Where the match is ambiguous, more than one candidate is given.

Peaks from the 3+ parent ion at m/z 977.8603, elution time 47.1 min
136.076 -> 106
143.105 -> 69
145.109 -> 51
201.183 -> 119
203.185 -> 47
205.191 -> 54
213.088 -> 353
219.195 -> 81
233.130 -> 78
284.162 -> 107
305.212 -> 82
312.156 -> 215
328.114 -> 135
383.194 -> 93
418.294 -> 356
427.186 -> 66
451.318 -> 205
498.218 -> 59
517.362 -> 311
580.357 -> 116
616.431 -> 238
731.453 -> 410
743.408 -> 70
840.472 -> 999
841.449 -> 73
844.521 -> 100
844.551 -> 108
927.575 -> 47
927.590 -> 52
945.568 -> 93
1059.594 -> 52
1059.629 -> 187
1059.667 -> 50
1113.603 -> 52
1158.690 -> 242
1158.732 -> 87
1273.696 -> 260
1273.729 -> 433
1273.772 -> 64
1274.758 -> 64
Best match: [+304.2054]-LVVDLTNVDPDVAYSSVPYEK[+304.2054] [0.99]
Mass error: -5.0 ppm
Matched intensity: 70%
Bond coverage: 11 of 20
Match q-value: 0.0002
Taxon: Felis catus
Observed mass: 2930.559 Da
Matched peaks:
136.076 -> 106 "Imm-Y"
143.105 -> 69 "?"
145.109 -> 51 "?"
201.183 -> 119 "?"
203.185 -> 47 "?"
205.191 -> 54 "?"
213.088 -> 353 "internal DP"
219.195 -> 81 "?"
233.130 -> 78 "?"
284.162 -> 107 "?"
305.212 -> 82 "tag ion"
312.156 -> 215 "internal VDP"
328.114 -> 135 "internal DPD"
383.194 -> 93 "?"
418.294 -> 356 "b1"
427.186 -> 66 "?"
451.318 -> 205 "y1"
498.218 -> 59 "?"
517.362 -> 311 "b2"
580.357 -> 116 "y2"
616.431 -> 238 "b3"
731.453 -> 410 "b4"
743.408 -> 70 "?"
840.472 -> 999 "y4"
841.449 -> 73 "?"
844.521 -> 100 "?"
844.551 -> 108 "?"
927.575 -> 47 "b6-H2O"
927.590 -> 52 "?"
945.568 -> 93 "?"
1059.594 -> 52 "?"
1059.629 -> 187 "b7"
1059.667 -> 50 "?"
1113.603 -> 52 "y7"
1158.690 -> 242 "b8"
1158.732 -> 87 "?"
1273.696 -> 260 "?"
1273.729 -> 433 "b9"
1273.772 -> 64 "?"
1274.758 -> 64 "?"

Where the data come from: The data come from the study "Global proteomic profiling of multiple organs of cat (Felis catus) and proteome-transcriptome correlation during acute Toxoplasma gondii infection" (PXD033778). Taxon: Felis catus. The sample: time: 7 days post-infection. Peptides were produced with trypsin as the protease. The mass spectrometer was TripleTOF 5600.